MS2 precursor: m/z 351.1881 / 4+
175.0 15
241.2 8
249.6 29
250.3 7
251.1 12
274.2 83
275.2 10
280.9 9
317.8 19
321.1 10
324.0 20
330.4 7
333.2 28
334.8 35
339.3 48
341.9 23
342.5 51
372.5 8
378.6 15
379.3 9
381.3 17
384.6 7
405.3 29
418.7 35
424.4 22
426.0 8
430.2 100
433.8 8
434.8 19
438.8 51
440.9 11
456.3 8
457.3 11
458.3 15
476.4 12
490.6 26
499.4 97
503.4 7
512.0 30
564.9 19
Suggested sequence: LHQFDKVEMVR, very high
PTMs: none; Theoretical neutral mass: 1400.7235 Da; Matched intensity: 39%; Bonds covered: 8 of 10; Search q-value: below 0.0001; Neutral mass: 1400.723 Da; Residues the ladder does not order: L1-H2, K6-V7
Peak identities:
175.0 → y(1)
274.2 → y(2)
405.3 → y(3)
381.3 → y(6)^2
438.8 → y(7)^2
384.6 → y(9)^3
251.1 → b(2)
379.3 → b(3)
321.1 → b(5)^2
434.8 → b(7)^2
499.4 → b(8)^2
564.9 → b(9)^2
503.4 → y(8)-18^2
426.0 → b(7)-18^2

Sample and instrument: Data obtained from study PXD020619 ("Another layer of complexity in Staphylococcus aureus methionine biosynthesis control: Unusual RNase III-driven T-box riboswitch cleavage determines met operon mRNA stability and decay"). The sample was obtained from Staphylococcus aureus subsp. aureus str. Newman. Glass-bead lysis, TCEP reduction, iodoacetamide alkylation, tryptic in-solution digest, C18 ZipTip desalting; nanoLC (20 cm C18, 180 min acetonitrile gradient) on Orbitrap Elite/Velos Pro, full scan at 60,000 resolution, top-20 CID MS/MS in ion trap. Enzymatic digestion was performed using trypsin. The data were collected using CID fragmentation. Fragment masses are of low resolution, good to about 0.5 m/z.